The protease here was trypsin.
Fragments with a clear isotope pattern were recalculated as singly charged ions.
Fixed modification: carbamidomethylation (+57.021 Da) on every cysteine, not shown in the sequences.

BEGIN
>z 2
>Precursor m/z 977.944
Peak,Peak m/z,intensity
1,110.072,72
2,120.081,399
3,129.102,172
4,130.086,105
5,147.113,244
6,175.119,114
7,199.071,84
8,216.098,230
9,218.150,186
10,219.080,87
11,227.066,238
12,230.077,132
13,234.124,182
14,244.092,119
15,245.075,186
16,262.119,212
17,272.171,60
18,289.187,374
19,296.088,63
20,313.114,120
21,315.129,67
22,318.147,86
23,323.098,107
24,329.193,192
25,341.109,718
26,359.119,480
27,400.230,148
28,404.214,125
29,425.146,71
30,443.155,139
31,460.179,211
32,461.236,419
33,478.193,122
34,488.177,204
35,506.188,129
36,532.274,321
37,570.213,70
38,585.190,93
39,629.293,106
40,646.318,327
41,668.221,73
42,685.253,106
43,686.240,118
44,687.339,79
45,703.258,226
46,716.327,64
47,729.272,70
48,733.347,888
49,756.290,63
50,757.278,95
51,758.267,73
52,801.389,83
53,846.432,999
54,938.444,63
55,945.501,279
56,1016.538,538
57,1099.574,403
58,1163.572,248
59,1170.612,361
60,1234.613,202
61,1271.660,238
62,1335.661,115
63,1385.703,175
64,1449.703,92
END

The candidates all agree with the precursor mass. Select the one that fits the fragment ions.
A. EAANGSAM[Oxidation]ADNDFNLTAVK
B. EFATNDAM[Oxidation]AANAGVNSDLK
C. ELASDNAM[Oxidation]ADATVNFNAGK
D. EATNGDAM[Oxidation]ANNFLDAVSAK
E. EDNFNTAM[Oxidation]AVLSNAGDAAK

Candidate E. The counts of b and y ions that match are 1 for A, 1 for B, 2 for C, 2 for D and 18 for E.

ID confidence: very high, 99%
Annotated peaks:
F immonium 120.081
y1-H2O 129.102
y1-NH3 130.086
y1 147.113
int. NT 216.098
y2 218.150
int. AM[Oxidation] 219.080
b2-H2O 227.066
int. DN 230.077
int. NF-CO 234.124
int. AGD 244.092
b2 245.075
int. NF 262.119
y3 289.187
int. AGDA 315.129
int. M[Oxidation]AV 318.147
b3-H2O 341.109
b3 359.119
y4 404.214
y5 461.236
a4 478.193
b4-H2O 488.177
b4 506.188
y6 532.274
y7-NH3 629.293
y7 646.318
y8-NH3 716.327
y8 733.347
y9 846.432
y10 945.501
y11 1016.538
y12-CH4SO 1099.574
y12 1163.572
y13-CH4SO 1170.612
y13 1234.613
y14-CH4SO 1271.660
y14 1335.661
y15-CH4SO 1385.703
y15 1449.703